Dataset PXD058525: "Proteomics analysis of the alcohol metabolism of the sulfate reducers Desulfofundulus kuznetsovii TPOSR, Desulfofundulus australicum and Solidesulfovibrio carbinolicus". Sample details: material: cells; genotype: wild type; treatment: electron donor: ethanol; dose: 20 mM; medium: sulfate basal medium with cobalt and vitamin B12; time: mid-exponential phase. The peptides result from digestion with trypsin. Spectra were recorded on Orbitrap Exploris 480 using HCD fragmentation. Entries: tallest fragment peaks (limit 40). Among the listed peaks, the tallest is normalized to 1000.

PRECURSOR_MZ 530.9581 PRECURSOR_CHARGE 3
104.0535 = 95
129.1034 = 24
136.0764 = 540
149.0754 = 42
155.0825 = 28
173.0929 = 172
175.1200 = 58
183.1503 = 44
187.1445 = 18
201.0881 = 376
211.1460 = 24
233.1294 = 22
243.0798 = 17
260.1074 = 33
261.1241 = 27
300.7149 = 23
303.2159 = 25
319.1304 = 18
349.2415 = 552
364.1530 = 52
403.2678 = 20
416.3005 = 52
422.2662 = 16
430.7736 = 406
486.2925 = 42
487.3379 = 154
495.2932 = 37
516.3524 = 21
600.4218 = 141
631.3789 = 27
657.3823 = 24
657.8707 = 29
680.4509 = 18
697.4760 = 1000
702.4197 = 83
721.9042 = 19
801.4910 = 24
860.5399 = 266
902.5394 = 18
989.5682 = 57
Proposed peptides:
1. MQQTISTVADIKQK [90%]
Elemental formula: C67H119N19O23S
Theoretical neutral mass: 1589.8447 Da
Intensity explained: 11%
Backbone bonds with an ion: 8 of 13
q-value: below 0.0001
Source protein: Uncharacterized protein (C3Y92_01315, A0A4P6HLI5)
Protein positions: 1-14
Neutral mass: 1589.852 Da
Stretches of unproven order: M1-Q2, Q3-I5, K12-K14
Fragment assignments: 403.2678: y3 | 516.3524: y4 | 631.3789: y5 | 702.4197: y6 | 801.4910: y7 | 902.5394: y8 | 989.5682: y9 | 495.2932: y9²⁺ | 260.1074: b2 | 129.1034: y1-H2O | 657.3823: y12-H2O²⁺ | 657.8707: y12-NH3²⁺ | 721.9042: y13-NH3²⁺ | 243.0798: b2-NH3 | 104.0535: immonium M
Looks chimeric with: AEYPLAIKR, 2+, precursor 530.81. Ions: 175.1200: y1 | 201.0881: b2 | 303.2159: y2 | 364.1530: b3 | 416.3005: y3 | 487.3379: y4 | 600.4218: y5 | 697.4760: y6 | 860.5399: y7